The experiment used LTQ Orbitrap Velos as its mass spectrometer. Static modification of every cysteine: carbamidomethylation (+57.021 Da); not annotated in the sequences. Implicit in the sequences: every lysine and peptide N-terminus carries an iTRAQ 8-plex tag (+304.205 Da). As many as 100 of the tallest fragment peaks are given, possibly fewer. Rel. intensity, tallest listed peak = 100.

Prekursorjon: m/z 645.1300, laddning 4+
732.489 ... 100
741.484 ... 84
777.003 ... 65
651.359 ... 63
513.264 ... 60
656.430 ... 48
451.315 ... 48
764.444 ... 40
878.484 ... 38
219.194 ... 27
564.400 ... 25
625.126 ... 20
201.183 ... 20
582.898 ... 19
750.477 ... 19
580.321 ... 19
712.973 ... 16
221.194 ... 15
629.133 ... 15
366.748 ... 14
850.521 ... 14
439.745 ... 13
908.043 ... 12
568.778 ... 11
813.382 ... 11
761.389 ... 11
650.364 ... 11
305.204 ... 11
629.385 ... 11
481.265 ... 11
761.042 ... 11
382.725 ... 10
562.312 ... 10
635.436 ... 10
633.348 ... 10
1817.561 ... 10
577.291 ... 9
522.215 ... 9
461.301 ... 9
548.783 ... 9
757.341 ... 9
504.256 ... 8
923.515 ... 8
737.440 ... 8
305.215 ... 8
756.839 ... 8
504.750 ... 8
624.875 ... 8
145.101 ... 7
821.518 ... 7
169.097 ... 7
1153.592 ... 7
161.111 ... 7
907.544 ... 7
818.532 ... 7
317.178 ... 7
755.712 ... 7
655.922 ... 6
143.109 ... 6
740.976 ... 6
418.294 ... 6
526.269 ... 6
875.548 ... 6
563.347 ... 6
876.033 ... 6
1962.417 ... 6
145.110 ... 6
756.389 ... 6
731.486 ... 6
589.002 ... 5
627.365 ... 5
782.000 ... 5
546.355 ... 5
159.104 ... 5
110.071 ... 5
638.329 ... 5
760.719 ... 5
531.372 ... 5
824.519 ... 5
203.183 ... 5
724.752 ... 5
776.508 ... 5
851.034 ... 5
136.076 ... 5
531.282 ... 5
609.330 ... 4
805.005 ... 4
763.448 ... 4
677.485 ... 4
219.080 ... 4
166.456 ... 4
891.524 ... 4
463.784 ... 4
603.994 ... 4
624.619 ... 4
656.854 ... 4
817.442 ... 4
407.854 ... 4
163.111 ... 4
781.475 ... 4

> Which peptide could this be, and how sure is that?
SSTALNM(+15.99)AGLFKPALK, secure

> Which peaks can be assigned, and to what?
y4 732.489, y8²⁺ 741.484, y9²⁺ 777.003, b4 651.359, y6²⁺ 656.430, y1 451.315, b5 764.444, b6 878.484, y2 564.400, y5²⁺ 582.898, int(GLFK) 750.477, b3 580.321, y7²⁺ 712.973, precursor-CH4SO⁴⁺ 629.133, y4²⁺ 366.748, y10²⁺ 850.521, y11²⁺+i 908.043, precursor-CH4SO⁴⁺+i 629.385, b3-H2O 562.312, y3 635.436, b4-H2O 633.348, b12²⁺ 923.515, cleaved tag 305.215, int(PA) 169.097, y11²⁺ 907.544, y10-CH4SO²⁺ 818.532, y11-CH4SO²⁺ 875.548, y10²⁺+i 851.034, int(M(+15.99)A) 219.080

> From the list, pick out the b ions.
b3, b4, b5, b6 and b12.

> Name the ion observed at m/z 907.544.
m/z 907.544: y11²⁺, the last 11 residues (NMAGLFKPALK), charge 2+.

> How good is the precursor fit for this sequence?
The calculated m/z is 645.1355, so the error is -8.5 ppm.